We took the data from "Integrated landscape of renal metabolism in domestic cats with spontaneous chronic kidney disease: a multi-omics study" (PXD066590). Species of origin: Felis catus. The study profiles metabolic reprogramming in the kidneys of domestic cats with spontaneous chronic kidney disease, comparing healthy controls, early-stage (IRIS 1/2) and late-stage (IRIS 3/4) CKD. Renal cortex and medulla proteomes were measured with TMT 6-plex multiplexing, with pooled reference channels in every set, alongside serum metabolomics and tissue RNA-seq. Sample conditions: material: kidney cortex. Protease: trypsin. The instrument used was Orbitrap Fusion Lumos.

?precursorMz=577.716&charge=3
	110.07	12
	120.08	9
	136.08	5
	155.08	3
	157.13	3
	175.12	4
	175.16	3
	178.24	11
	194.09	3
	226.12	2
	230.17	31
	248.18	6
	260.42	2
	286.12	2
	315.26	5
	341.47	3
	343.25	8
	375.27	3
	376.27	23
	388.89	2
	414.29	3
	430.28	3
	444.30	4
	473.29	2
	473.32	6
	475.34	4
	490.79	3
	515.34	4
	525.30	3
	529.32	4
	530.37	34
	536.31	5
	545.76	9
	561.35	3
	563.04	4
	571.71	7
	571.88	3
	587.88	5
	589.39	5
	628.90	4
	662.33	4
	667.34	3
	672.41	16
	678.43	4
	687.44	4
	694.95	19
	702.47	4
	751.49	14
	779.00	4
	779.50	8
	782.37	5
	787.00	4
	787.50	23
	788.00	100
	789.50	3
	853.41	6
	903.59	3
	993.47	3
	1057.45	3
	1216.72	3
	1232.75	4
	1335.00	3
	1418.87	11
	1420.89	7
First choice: [TMT6plex]-LTLDK[TMT6plex]LNVK[TMT6plex] [99%]
Mods: a TMT 6/10/11-plex tag on the N-terminus, a TMT 6/10/11-plex tag on K5 and a TMT 6/10/11-plex tag on K9
Molecular formula: C71[13C]12H146N15[15N]3O20
Theoretical neutral mass: 1730.1274 Da
Explained intensity: 35%
Backbone bonds with an ion: 8 of 8
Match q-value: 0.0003
Species: Felis catus
Peak identities:
- 376.27: y(1)
- 475.34: y(2)
- 589.39: y(3)
- 702.47: y(4)
- 530.37: y(5)++
- 587.88: y(6)++
- 694.95: y(8)++
- 343.25: b(1)
- 444.30: b(2)
- 672.41: b(4)
- 515.34: b(5)++
- 571.88: b(6)++
- 628.90: b(7)++
- 678.43: b(8)++
- 315.26: a(1)
- 571.71: precursor-H2O+++
- 230.17: intact tag